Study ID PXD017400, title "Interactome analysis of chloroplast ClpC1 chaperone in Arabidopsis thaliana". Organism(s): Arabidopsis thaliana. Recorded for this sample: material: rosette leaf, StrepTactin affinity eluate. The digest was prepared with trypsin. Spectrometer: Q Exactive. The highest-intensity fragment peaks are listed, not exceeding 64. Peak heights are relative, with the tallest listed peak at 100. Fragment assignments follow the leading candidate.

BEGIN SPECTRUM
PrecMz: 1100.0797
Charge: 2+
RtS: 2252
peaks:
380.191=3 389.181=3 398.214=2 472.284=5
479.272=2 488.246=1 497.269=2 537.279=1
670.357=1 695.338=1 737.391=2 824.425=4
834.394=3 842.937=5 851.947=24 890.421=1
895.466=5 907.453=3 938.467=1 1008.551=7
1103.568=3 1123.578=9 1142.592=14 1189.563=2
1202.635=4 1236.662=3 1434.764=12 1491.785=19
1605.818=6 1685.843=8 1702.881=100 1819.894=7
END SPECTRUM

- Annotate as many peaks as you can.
  380.191 [b5-H2O+] | 497.269 [b6+] | 537.279 [y4+] | 737.391 [y6+] | 824.425 [y7+] | 842.937 [y16-H2O++] | 851.947 [y16++] | 895.466 [y8+] | 1008.551 [y9+] | 1123.578 [y10+] | 1236.662 [y11+] | 1434.764 [y13+] | 1491.785 [y14+] | 1605.818 [y15+] | 1685.843 [y16-NH3+] | 1702.881 [y16+]

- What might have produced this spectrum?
  GVSGPVPNGPTLDIASSLYQAR (prob. 0.99)

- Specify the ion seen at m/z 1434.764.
  m/z 1434.764, ion y13+, the last 13 residues (PTLDIASSLYQAR), charge 1+.